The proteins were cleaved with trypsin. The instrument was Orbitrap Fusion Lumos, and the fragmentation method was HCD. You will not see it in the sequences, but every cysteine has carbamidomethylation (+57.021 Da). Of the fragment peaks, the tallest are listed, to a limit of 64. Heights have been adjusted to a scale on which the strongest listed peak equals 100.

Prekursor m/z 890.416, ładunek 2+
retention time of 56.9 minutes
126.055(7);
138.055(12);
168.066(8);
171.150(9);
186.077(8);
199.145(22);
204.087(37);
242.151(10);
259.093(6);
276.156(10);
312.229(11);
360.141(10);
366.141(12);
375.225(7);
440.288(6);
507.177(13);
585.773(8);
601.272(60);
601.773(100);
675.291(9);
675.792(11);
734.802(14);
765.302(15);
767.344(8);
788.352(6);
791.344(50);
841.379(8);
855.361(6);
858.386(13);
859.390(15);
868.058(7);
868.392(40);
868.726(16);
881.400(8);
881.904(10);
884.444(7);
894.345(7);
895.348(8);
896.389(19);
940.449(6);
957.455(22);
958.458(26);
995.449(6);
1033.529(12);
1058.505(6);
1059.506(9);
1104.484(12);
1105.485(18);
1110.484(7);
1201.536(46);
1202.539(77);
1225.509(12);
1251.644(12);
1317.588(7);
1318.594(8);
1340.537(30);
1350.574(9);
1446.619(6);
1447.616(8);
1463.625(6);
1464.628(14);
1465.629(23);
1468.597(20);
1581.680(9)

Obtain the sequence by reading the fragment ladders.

The precursor is at m/z 890.416, its charge is 2+, and its neutral mass is 1778.817 Da.

Stepping through the y ions from the C-terminus, beginning from water plus a proton (19.018):
y2 276.156: +257.138 = possibly E + K, or R + T
y3 375.225: +99.069 = V
y(n) 767.344: +392.119 = a gap, not read here
y(n) 896.389: +129.045 = E
y(n) 995.449: +99.060 = V
y(n) 1110.484: +115.035 = D
y(n) 1225.509: +115.025 = D
y(n) 1340.537: +115.028 = D
y(n) 1468.597: +128.060 = Q
y(n) 1581.680: +113.083 = L/I
What remains between the final y ion and the whole peptide (MH+)? 198.14 = a gap consistent with V + V

For the b series, read from the N-terminus and start from a proton (1.007):
b2 199.145: +198.138 = a gap consistent with V + V
b3 312.229: +113.084 = L/I
b4 440.288: +128.059 = Q
b(n) 884.444: +444.156 = a gap, not read here

Together the steps give [gap 198.138]LQDDDVE[gap 392.119]V[gap 257.138], with each open stretch written as its mass. I and L are not distinguished.

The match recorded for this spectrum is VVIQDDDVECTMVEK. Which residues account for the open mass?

- VV: calculated 198.137, observed 198.138
- C[Carbamidomethyl]TM: calculated 392.119, observed 392.119
- EK: calculated 257.138, observed 257.138
Whole peptide: calculated 1778.807 Da, measured 1778.817.

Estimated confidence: 99%
Matched peaks: 276.156 y2; 375.225 y3; 767.344 y6; 896.389 y7; 995.449 y8; 1110.484 y9; 1225.509 y10; 1340.537 y11; 1468.597 y12; 734.802 y12++; 1581.680 y13; 791.344 y13++; 199.145 b2; 312.229 b3; 440.288 b4; 884.444 b8; 171.150 a2; 881.400 precursor-H2O++; 881.904 precursor-NH3++